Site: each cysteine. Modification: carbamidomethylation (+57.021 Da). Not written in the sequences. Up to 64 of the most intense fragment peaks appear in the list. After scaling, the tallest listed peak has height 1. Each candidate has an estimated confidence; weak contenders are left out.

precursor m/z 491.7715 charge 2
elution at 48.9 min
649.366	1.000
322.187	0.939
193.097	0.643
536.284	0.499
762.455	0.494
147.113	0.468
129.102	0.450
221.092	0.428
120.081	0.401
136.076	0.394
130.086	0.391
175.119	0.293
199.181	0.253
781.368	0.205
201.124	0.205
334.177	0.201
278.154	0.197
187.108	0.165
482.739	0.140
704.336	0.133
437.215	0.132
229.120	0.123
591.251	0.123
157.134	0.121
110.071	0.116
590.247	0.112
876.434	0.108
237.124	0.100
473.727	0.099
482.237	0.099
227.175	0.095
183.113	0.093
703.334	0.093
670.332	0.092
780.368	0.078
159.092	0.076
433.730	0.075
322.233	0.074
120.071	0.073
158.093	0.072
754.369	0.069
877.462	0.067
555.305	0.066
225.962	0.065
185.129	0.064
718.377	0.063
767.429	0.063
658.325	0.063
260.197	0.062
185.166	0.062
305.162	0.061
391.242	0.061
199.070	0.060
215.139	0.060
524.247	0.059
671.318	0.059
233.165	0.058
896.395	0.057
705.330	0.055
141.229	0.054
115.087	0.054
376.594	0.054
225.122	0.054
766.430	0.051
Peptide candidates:
* GYIIVDFR (confidence 0.99)
Chemical formula: C47H71N11O12 | Precursor error: +0.1 ppm | Share of listed intensity explained: 52% | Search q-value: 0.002 | Precursor neutral mass: 981.528 Da | Order not fixed by the main ion series: G1-Y2
What each peak is:
120.081 → imm F
136.076 → imm Y
158.093 → y1-NH3
175.119 → y1
193.097 → a2
199.181 → internal-II-CO
221.092 → b2
227.175 → internal-II
305.162 → y2-NH3
322.187 → y2
334.177 → b3
437.215 → y3
536.284 → y4
649.366 → y5
762.455 → y6

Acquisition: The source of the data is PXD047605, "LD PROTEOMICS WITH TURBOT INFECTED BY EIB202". The sample under study is from Scophthalmus maximus. Recorded for this sample: material: liver lipid droplets; time: 48 hours post-injection; treatment: PBS injection (control). Digestion of the proteins employed trypsin. Fragmentation was carried out by HCD, with Q Exactive HF as the instrument.